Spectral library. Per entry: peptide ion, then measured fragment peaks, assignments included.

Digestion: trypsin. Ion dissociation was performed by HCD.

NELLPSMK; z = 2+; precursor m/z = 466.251
<pre>
(102.055,21) = imm. E
(104.053,7) = imm. M
(110.072,21)
(113.072,9)
(120.081,14)
(129.103,37) = y1-H2O
(130.086,17) = y1-NH3
(136.076,34)
(143.082,8)
(147.113,36) = y1
(153.066,8)
(167.082,4) = internal PS-H2O
(169.134,4)
(171.077,6)
(173.129,6)
(175.119,9)
(181.062,6)
(183.113,6)
(183.150,4)
(185.057,8)
(185.093,5) = internal PS
(197.129,7)
(199.072,12)
(199.145,8)
(199.182,8)
(201.124,14)
(209.129,14)
(215.140,6)
(216.099,38) = a2
(226.083,12) = b2-H2O
(227.140,4)
(229.120,7)
(234.146,6)
(244.093,30) = b2
(258.146,5)
(260.198,8)
(275.172,5)
(278.154,14) = y2
(289.172,5)
(295.130,7)
(298.144,10)
(314.212,4)
(316.140,6)
(323.122,9)
(340.149,4) = b3-NH3
(357.178,10) = b3
(365.188,9) = y3
(381.216,11)
(388.258,4)
(444.228,8) = y4-H2O
(449.226,7)
(462.239,100) = y4
(462.323,4)
(498.342,10)
(557.310,7) = y5-H2O
(575.323,36) = y5
(577.335,25)
(665.385,7)
(688.406,26) = y6
(702.459,9)
(706.375,5)
(817.474,11)
(819.439,7)
(827.431,10)
</pre>
Match probability: 99%

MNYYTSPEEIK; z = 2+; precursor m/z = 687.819
<pre>
(147.113,24) = y1
(174.160,6)
(175.119,8)
(181.060,5)
(185.093,3) = internal SP
(197.128,5)
(198.087,3)
(199.180,7)
(201.069,25)
(216.096,4)
(218.095,9) = a2
(227.102,5) = internal PE
(229.066,20) = b2-NH3
(235.116,3)
(237.123,3) = internal YT-CO
(246.091,100) = b2
(249.160,16)
(250.119,15) = internal NY-CO
(260.197,10) = y2
(265.117,4) = internal YT
(277.158,4)
(278.113,8) = internal NY
(298.141,6)
(299.140,17) = internal YY-CO
(310.176,4)
(327.133,5) = internal YY
(356.147,24) = internal PEE
(360.192,5)
(364.134,14)
(371.227,6) = y3-H2O
(381.212,3)
(389.239,10) = y3
(392.126,7) = b3-NH3
(396.156,4)
(409.155,27) = b3
(412.229,4)
(441.236,4)
(443.177,9) = internal SPEE
(469.226,11) = internal PEEI
(526.212,4)
(527.198,13)
(541.267,4)
(544.219,7)
(556.263,6)
(615.336,48) = y5
(643.313,8)
(669.350,4)
(670.326,6)
(684.353,3) = y6-H2O
(702.369,36) = y6
(703.363,10)
(707.286,4)
(785.400,8) = y7-H2O
(786.414,5)
(799.371,3)
(803.419,66) = y7
(820.363,4)
(948.469,6) = y8-H2O
(966.240,5)
(966.479,59) = y8
(1111.517,3)
(1129.547,40) = y9
(1243.581,9) = y10
(1255.549,3)
</pre>
Match probability: 99%

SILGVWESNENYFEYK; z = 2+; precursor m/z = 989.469
<pre>
(159.092,45) = imm. W
(173.129,100) = a2
(175.120,15)
(183.115,9) = b2-H2O
(199.182,8) = internal IL-CO
(201.124,69) = b2
(210.025,36)
(227.177,14) = internal IL
(229.491,9)
(233.166,13)
(243.135,11)
(248.161,14)
(261.160,15)
(269.188,8)
(272.072,20)
(299.140,12)
(303.178,16)
(310.178,22) = y2
(314.208,20) = b3
(339.207,12)
(353.220,18) = b4-H2O
(371.139,8)
(371.231,42) = b4
(432.217,9)
(442.302,16) = a5
(452.295,9)
(470.299,12) = b5
(486.167,26)
(525.278,8)
(579.287,17)
(585.229,11)
(586.290,12) = y4
(737.286,9)
(742.354,11)
(749.353,16) = y5
(853.475,9)
(863.410,11)
(873.397,23)
(992.441,9) = y7
(1005.585,9)
(1098.575,9)
(1151.487,17)
(1152.492,29)
(1189.537,22)
(1193.534,34)
(1194.521,22)
(1195.507,10)
(1222.507,8)
(1223.522,18)
(1294.548,10)
(1302.637,18)
(1322.560,29) = y10
(1393.633,14)
(1470.637,13)
(1491.582,9)
(1492.666,10)
(1508.632,41) = y11
(1509.637,47) = y11 13C
(1534.568,10)
(1535.551,31)
(1664.645,40)
(1665.612,28)
(1666.592,10)
(1778.761,10)
</pre>
Match probability: 99%